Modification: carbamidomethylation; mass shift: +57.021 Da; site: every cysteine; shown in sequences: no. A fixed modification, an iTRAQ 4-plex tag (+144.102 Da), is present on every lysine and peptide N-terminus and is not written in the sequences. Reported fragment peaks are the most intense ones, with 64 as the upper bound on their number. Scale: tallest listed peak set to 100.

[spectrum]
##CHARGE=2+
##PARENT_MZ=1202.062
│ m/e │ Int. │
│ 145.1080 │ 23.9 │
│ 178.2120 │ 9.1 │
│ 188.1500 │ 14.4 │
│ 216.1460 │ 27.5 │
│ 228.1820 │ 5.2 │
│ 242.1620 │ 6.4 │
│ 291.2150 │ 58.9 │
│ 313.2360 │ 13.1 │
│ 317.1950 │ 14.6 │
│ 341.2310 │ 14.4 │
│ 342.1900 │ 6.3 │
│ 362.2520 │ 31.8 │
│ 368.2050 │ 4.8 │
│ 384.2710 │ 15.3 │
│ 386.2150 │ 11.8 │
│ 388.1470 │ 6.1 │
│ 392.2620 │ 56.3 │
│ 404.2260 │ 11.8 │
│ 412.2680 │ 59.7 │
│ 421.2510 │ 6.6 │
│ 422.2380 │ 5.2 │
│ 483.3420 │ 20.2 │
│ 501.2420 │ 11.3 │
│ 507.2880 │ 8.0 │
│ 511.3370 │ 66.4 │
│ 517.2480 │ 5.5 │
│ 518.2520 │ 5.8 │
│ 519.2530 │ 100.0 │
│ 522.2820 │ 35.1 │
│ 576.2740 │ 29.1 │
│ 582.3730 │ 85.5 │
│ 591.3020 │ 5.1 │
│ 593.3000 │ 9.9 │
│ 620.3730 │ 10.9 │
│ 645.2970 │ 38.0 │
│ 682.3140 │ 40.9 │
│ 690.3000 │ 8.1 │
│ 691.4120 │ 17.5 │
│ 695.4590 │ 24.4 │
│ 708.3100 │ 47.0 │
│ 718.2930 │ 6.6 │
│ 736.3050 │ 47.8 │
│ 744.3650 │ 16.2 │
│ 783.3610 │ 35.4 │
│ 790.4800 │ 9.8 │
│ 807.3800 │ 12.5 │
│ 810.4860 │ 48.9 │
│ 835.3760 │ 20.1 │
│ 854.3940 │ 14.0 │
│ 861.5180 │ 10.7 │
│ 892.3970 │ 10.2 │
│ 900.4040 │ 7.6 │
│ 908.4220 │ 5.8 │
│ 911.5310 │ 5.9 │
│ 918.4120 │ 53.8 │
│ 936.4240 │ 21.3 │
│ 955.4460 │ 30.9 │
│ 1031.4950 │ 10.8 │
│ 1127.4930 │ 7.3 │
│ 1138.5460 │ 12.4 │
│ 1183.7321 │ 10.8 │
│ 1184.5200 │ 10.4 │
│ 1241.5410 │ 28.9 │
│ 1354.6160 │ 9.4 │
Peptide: ATSN(deam)GCVTIIGGGDTATCCAK [almost certain, 99%]
PTMs: deamidation on N4
Share of listed intensity explained: 54%
Backbone bonds with an ion: 19 of 20
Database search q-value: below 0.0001
From protein: Phosphoglycerate kinase 2 (Pgk2, P09041)
Protein's organism: Mus musculus
Measured neutral mass: 2402.109 Da
What each peak is:
whole tag	145.1080
a1	188.1500
b1	216.1460
y1	291.2150
b2	317.1950
y2	362.2520
b3-H2O	386.2150
b3	404.2260
b4-H2O	501.2420
b4	519.2530
y3	522.2820
b5	576.2740
y4	682.3140
a6	708.3100
b6-H2O	718.2930
b6	736.3050
y5	783.3610
a7	807.3800
b7	835.3760
y6	854.3940
a8	908.4220
b8-H2O	918.4120
b8	936.4240
y7	955.4460
b9-H2O	1031.4950
y9	1127.4930
y10	1184.5200
y11	1241.5410
y12	1354.6160

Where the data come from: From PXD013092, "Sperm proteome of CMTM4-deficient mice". The material is from Mus musculus. The peptides come from proteins digested with trypsin. Measurements were performed with Q Exactive as the instrument.